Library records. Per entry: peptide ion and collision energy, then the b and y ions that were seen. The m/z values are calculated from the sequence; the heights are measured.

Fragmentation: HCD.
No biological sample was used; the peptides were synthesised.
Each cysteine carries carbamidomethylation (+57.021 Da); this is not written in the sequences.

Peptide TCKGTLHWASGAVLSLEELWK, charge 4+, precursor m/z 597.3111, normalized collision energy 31
147.113 / 8 y1,
262.086 / 14 b2,
331.171 / 2 b6²⁺,
333.192 / 22 y2,
399.700 / 2 b7²⁺,
409.226 / 4 y6²⁺,
446.276 / 9 y3,
452.742 / 2 y7²⁺,
492.740 / 3 b8²⁺,
509.284 / 2 y8²⁺,
523.933 / 2 b15³⁺,
528.258 / 6 b9²⁺,
571.774 / 4 b10²⁺,
575.319 / 16 y4,
600.285 / 17 b11²⁺,
635.803 / 100 b12²⁺,
661.334 / 2 b6,
685.338 / 61 b13²⁺,
704.361 / 44 y5,
741.880 / 9 b14²⁺,
785.396 / 5 b15²⁺,
798.393 / 5 b7,
817.445 / 24 y6,
904.477 / 52 y7,
984.472 / 1 b8,
1017.562 / 8 y8,
1055.509 / 1 b9,
1142.541 / 1 b10,
1270.600 / 4 b12

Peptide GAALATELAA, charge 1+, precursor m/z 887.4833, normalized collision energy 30
200.103 / 67 b3,
313.187 / 63 b4,
384.224 / 66 b5,
485.272 / 34 b6,
614.314 / 100 b7,
727.398 / 37 b8

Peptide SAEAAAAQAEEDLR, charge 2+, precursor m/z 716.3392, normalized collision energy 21
159.076 / 20 b2,
175.119 / 13 y1,
288.119 / 33 b3,
288.203 / 17 y2,
359.156 / 40 b4,
403.230 / 12 y3,
430.193 / 63 b5,
501.230 / 65 b6,
501.746 / 1 y9²⁺,
532.273 / 19 y4,
537.265 / 4 y10²⁺,
572.267 / 48 b7,
572.783 / 11 y11²⁺,
637.305 / 24 y12²⁺,
661.315 / 34 y5,
672.823 / 2 y13²⁺,
700.326 / 23 b8,
732.352 / 67 y6,
771.363 / 18 b9,
860.411 / 71 y7,
900.406 / 7 b10,
931.448 / 100 y8,
1002.485 / 89 y9,
1029.448 / 5 b11,
1073.522 / 41 y10,
1144.559 / 19 y11,
1257.559 / 4 b13,
1273.602 / 3 y12

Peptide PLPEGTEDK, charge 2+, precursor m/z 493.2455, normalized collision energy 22
211.144 / 43 b2,
262.140 / 3 y2,
388.177 / 33 y7²⁺,
444.719 / 4 y8²⁺,
549.251 / 3 y5,
775.347 / 100 y7,
888.431 / 3 y8

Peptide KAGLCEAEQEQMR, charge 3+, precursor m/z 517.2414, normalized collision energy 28
175.119 / 30 y1,
200.139 / 5 b2,
265.641 / 6 b5²⁺,
306.159 / 32 y2,
330.163 / 21 b6²⁺,
346.163 / 12 y5²⁺,
365.681 / 11 b7²⁺,
370.245 / 24 b4,
410.685 / 4 y6²⁺,
430.203 / 14 b8²⁺,
434.218 / 56 y3,
446.203 / 3 y7²⁺,
494.232 / 6 b9²⁺,
530.276 / 36 b5,
558.753 / 5 b10²⁺,
563.261 / 100 y4,
590.740 / 4 y9²⁺,
622.782 / 3 b11²⁺,
659.318 / 81 b6,
691.319 / 97 y5,
730.355 / 66 b7,
820.362 / 50 y6,
859.398 / 39 b8,
891.399 / 14 y7,
987.456 / 5 b9

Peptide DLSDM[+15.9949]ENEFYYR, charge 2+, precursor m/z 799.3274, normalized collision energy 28
175.119 / 46 y1,
229.118 / 71 b2,
316.150 / 16 b3,
338.182 / 92 y2,
431.177 / 9 b4,
501.246 / 100 y3,
578.213 / 5 b5,
584.242 / 22 y8²⁺,
641.756 / 5 y9²⁺,
648.314 / 87 y4,
685.272 / 18 y10²⁺,
707.255 / 5 b6,
741.814 / 4 y11²⁺,
777.357 / 53 y5,
891.400 / 83 y6,
950.341 / 10 b8,
1020.442 / 93 y7,
1097.409 / 5 b9,
1167.478 / 37 y8,
1282.505 / 46 y9,
1369.536 / 62 y10

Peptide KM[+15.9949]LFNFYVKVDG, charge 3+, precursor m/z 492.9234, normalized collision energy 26
191.066 / 5 y2,
259.153 / 5 y5²⁺,
276.138 / 3 b2,
290.135 / 3 y3,
325.670 / 5 b5²⁺,
340.684 / 9 y6²⁺,
389.222 / 17 b3,
399.204 / 3 b6²⁺,
414.219 / 5 y7²⁺,
418.230 / 36 y4,
517.298 / 100 y5,
536.290 / 21 b4,
650.333 / 61 b5,
680.361 / 50 y6,
701.365 / 5 b11²⁺,
797.401 / 40 b6,
827.430 / 8 y7,
960.465 / 3 b7,
1059.533 / 3 b8